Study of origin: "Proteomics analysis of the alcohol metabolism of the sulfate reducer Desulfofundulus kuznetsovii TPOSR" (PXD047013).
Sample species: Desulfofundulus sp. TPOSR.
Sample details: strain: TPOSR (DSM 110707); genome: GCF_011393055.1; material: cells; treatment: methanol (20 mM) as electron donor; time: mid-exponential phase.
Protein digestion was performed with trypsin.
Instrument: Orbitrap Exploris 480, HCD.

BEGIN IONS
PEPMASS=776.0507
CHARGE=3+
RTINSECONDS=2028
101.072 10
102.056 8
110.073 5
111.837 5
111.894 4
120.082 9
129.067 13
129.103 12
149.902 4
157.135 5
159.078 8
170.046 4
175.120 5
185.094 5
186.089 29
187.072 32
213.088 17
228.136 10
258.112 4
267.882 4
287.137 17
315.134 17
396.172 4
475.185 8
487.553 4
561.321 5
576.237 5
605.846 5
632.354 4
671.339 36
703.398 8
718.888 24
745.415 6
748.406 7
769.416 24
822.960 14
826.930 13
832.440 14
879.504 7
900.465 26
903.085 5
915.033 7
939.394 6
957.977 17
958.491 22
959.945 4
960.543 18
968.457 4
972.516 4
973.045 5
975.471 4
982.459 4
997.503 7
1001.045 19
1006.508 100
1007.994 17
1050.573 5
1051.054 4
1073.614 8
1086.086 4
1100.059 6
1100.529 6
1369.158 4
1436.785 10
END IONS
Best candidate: GAGEPDFDTPEHIKEAAMAAIR - 99%
Modified residues: none; Molecular formula: C100H156N28O34S; Share of listed intensity explained: 65%; Backbone bonds with an ion: 16 of 21; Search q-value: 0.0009; Termini: one end was not made by the enzyme
What each peak is:
ion	m/z
y1	175.12
y5	561.32
y6	632.35
y7	703.40
y8	832.44
y9	960.54
y10	1073.61
y11^2	605.85
y13	1436.79
y13^2	718.89
y14^2	769.42
y15^2	826.93
y16^2	900.47
y17^2	957.98
y18^2	1006.51
b2	129.07
b3	186.09
b4	315.13
y18-18^2	997.50
a2	101.07
a4	287.14
int(GE-28)	159.08
int(PD-28)	185.09
int(GE)	187.07
int(PD)	213.09
int(AGE)	258.11
int(PDFD)	475.19
int(PDFDT)	576.24
imm E	102.06
imm H	110.07
imm F	120.08